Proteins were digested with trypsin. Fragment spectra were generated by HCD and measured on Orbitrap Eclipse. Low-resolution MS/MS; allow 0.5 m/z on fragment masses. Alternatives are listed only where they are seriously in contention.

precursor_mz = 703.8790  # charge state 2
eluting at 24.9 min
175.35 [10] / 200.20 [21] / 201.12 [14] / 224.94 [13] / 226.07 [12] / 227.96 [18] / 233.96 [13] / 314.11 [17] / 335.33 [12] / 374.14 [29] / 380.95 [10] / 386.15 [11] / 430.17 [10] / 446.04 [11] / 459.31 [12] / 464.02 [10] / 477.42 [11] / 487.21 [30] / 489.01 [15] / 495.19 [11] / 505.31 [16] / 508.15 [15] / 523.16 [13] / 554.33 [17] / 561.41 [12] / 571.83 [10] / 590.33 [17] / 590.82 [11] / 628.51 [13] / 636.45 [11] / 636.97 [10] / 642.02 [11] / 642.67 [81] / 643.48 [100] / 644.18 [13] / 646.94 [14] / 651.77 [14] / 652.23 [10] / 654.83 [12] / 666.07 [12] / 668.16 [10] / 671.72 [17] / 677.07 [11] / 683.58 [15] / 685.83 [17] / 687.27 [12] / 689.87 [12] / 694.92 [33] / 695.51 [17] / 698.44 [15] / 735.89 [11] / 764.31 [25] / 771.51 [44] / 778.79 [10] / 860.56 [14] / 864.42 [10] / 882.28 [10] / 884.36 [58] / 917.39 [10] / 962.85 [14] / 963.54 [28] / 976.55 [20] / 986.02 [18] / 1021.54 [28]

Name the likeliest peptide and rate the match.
{"NLASHIQPGTVNR": 0.99}

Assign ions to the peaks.
- 200.20: a2+
- 227.96: b2+
- 386.15: b4+
- 489.01: y4+
- 495.19: a5+
- 505.31: b5-H2O+
- 523.16: b5+
- 590.33: y11++
- 636.45: b6+
- 643.48: y6+
- 646.94: y12++
- 694.92: parent-H2O++
- 764.31: b7+
- 771.51: y7+
- 884.36: y8+
- 1021.54: y9+

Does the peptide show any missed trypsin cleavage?
No site was missed.

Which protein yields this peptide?
Transcriptional repressor p66-beta (Gatad2b, Q8VHR5), residues 320 to 332.

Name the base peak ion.
The peak at m/z 643.48 belongs to y6+, i.e. the last 6 residues (PGTVNR), charge 1+.